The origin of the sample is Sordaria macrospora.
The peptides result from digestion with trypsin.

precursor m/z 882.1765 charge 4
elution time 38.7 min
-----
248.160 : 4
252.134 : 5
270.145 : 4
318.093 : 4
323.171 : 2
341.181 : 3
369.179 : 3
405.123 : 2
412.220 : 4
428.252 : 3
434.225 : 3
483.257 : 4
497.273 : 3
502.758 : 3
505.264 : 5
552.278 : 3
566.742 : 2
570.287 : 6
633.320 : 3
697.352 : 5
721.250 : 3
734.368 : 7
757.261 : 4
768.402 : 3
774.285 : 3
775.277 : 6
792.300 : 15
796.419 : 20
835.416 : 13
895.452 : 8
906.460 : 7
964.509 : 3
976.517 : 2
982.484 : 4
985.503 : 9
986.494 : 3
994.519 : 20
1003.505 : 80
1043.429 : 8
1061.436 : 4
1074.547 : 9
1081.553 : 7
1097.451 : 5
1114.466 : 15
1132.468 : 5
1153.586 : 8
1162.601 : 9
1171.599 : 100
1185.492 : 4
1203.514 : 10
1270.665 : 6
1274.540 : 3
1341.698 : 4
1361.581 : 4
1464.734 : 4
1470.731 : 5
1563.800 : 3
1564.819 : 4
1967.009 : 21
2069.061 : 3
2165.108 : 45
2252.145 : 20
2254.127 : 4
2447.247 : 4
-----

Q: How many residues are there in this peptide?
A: Length: 37 residues.

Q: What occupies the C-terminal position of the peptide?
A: The residue is lysine (K).

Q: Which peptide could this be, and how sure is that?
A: SDDSTTNAPATAAASPTPAAEKEAVPAPATTQAGETK, very strong

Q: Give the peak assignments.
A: y2 = 248.160 | PAT-H2O internal = 252.134 | PAT internal = 270.145 | b3 = 318.093 | APAT internal = 341.181 | PAAE internal = 369.179 | b4 = 405.123 | PATAA internal = 412.220 | KEAV internal = 428.252 | y4 = 434.225 | PATAAA internal = 483.257 | PAAEK internal = 497.273 | y5 = 505.264 | PATTQA internal = 570.287 | y6 = 633.320 | y7 = 734.368 | b8-H2O = 774.285 | b8-NH3 = 775.277 | b8 = 792.300 | y8 = 835.416 | y9 = 906.460 | y10-H2O = 985.503 | y10 = 1003.505 | b11-H2O = 1043.429 | b11 = 1061.436 | y11 = 1074.547 | b12-H2O = 1114.466 | b12 = 1132.468 | y12-H2O = 1153.586 | y12 = 1171.599 | b13-H2O = 1185.492 | b13 = 1203.514 | y13 = 1270.665 | b14 = 1274.540 | y14 = 1341.698 | b15 = 1361.581 | y15 = 1470.731 | y20 = 1967.009 | y22 = 2165.108 | y23 = 2252.145 | y26-H2O = 2447.247

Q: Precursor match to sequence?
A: The theoretical value, m/z 882.1761, yields a relative error of +0.4 ppm.

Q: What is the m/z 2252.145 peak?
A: The peak at m/z 2252.145 belongs to y23, i.e. the last 23 residues (SPTPAAEKEAVPAPATTQAGETK), charge 1+.

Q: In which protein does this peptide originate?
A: PWWP domain-containing protein (SMACR_04341, A0A8S9A1I4), residues 2 to 38.

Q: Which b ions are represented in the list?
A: b3, b4, b8, b11, b12, b13, b14 and b15.